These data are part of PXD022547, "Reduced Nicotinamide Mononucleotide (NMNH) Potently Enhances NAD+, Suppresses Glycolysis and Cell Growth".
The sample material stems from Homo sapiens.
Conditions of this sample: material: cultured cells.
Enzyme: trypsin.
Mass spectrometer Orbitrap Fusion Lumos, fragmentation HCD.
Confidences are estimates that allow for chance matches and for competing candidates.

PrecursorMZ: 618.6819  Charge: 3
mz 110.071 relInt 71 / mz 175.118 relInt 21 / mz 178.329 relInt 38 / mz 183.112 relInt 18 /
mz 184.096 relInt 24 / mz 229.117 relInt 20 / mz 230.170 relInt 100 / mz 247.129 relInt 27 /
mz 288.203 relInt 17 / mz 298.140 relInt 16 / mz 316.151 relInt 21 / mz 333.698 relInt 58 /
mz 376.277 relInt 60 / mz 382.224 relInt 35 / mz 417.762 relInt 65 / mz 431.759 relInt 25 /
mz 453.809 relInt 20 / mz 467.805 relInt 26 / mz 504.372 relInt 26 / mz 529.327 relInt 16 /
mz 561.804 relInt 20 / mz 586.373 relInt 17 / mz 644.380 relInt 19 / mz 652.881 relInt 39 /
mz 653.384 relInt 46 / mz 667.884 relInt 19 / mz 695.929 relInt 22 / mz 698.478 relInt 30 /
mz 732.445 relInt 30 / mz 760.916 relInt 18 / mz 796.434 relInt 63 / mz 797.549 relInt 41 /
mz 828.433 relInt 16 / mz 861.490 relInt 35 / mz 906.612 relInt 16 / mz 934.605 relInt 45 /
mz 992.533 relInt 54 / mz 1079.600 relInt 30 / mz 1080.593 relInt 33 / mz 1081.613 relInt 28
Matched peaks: 376.28 is y1 +K[TMT6plex] | 732.45 is y4 +LNE | 861.49 is y5 +E | 992.53 is y6 +M | 333.70 is b4^2 | 382.22 is b5^2 +P | 431.76 is b6^2 +V | 561.80 is b8^2 +ME | 529.33 is int GK[TMT6plex]N | 110.07 is immonium H | 230.17 is cleaved tag
Top candidate: HGK[TMT6plex]NPVMELNEK[TMT6plex] - secure, 99%
Elemental formula: C75[13C]8H138N20[15N]2O23S; Calculated mass: 1853.0235 Da; Mass error: +0.2 ppm; Share of listed intensity explained: 38%; Cleavages seen: 6 of 11; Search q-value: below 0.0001; Source protein: Interleukin enhancer-binding factor 3 (ILF3, Q12906); Position in protein: 524-535; Protein's organism: Homo sapiens